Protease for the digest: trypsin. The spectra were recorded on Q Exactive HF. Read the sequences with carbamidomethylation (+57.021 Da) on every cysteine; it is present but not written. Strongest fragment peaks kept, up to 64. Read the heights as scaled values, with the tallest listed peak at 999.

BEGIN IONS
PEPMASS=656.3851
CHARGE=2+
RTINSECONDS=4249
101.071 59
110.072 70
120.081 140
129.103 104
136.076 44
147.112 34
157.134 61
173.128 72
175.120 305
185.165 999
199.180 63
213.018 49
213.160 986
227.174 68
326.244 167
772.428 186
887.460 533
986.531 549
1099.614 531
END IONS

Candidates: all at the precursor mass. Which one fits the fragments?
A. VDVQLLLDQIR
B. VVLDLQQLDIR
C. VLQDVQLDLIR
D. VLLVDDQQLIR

Choice D, VLLVDDQQLIR. Matched fragment ions of the b and y series: 1 for A, 2 for B, 3 for C and 7 for D.

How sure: secure
Identified fragments: immonium Q 101.071, y1 175.120, a2 185.165, LL-CO internal 199.180, b2 213.160, LL internal 227.174, b3 326.244, y6 772.428, y7 887.460, y8 986.531, y9 1099.614